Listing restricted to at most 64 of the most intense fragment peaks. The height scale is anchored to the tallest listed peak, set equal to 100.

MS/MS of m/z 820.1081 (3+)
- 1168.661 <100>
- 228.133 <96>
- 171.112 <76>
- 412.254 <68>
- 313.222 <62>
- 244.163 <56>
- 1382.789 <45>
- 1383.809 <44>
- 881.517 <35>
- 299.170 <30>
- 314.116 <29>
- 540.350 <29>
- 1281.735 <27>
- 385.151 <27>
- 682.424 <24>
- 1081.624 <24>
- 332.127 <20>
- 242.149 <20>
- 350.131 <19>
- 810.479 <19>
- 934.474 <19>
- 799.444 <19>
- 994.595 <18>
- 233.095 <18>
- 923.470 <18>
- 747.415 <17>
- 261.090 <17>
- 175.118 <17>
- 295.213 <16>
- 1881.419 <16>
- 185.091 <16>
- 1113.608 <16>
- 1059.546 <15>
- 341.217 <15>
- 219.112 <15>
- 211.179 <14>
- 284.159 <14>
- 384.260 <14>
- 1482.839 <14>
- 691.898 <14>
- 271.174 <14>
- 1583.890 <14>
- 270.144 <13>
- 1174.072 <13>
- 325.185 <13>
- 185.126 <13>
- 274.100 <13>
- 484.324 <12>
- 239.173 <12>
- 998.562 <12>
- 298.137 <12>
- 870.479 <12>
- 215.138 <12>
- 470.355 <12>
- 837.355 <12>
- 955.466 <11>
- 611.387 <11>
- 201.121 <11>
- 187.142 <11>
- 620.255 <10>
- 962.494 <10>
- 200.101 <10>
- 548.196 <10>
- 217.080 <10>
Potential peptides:
1. GLGIADSFDTVTISSLAQAAKPAPK | 99%
Modifications: none; Calculated mass: 2457.3115 Da; Precursor error: -3.7 ppm; Share of listed intensity explained: 61%; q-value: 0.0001; Protein match: Haloacid dehalogenase, subfamily IA (NITMOv2_2468, A0A0K2GD49); Protein positions: 148-172; Precursor neutral mass: 2457.302 Da
Peak annotations: 244.16 [y2], 540.35 [y5], 611.39 [y6], 682.42 [y7], 810.48 [y8], 881.52 [y9], 994.60 [y10], 1081.62 [y11], 1168.66 [y12], 1281.74 [y13], 1382.79 [y14], 691.90 [y14(2+)], 1059.55 [y21(2+)], 171.11 [b2], 228.13 [b3], 341.22 [b4], 412.25 [b5], 313.22 [a4], 384.26 [a5], 185.13 [internal IA], 187.14 [internal TI-CO], 200.10 [internal AQ], 201.12 [internal TV], 215.14 [internal TI], 217.08 [internal DT], 242.15 [internal GIA], 271.17 [internal AAK], 274.10 [internal ADS], 350.13 [internal DSF]

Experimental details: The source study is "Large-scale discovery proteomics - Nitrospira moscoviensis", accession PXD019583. In terms of species, the sample is from Nitrospira moscoviensis. Conditions of this sample: run type: fraction series; strain: M-1; genome: NZ_CP011801.1; material: cells; medium: NOB mineral salts medium with nitrite; setting: membrane bioreactor, steady state; extract: soluble protein fraction, high pH reversed-phase fractionated; fraction: high pH fraction 7. The sample was digested using trypsin. Measured on Q Exactive.